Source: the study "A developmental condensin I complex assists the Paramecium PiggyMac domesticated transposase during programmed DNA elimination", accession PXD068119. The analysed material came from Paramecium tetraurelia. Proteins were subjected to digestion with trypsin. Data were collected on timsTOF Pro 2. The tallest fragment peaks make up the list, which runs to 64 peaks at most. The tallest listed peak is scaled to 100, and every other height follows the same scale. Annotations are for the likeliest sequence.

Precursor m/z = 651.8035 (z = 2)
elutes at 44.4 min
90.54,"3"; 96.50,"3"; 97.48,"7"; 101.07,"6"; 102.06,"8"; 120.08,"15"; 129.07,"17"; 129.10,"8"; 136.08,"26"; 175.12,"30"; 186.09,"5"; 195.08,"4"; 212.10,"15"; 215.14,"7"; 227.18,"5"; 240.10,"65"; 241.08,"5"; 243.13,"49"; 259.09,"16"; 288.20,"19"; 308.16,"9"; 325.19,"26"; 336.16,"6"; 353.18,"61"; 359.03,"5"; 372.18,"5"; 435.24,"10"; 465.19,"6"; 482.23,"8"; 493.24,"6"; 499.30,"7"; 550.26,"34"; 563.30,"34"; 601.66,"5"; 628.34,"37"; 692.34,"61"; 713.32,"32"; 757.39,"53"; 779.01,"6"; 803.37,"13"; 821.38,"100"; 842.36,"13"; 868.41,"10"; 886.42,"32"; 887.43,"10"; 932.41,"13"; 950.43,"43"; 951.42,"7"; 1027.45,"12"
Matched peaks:
175.12 y1 +R
288.20 y2 +L
435.24 y3 +M[Oxidation]
563.30 y4 +Q
692.34 y5 +E
821.38 y6 +E
950.43 y7 +E
240.10 b2 +[Gln->pyro-Glu]-QQ
353.18 b3 +L
482.23 b4 +E
499.30 y4-64
628.34 y5-64
757.39 y6-64
803.37 y6-18
932.41 y7-18
336.16 b3-17
465.19 b4-17
212.10 a2
325.19 a3
215.14 internal LE-28
241.08 internal EE-18
243.13 internal LE
259.09 internal EE
372.18 internal LEE
101.07 Q immonium
102.06 E immonium
Candidates: {"[Gln->pyro-Glu]-QQLEEEQM[Oxidation]LR": "high, 99%"}
Modified residues: cyclisation to pyroglutamate on the N-terminus and oxidation on M8 | Theoretical neutral mass: 1301.5922 Da | Explained intensity: 72% | Cleavages seen: 8 of 9 | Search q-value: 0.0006 | Order taken from the database: Q1-Q2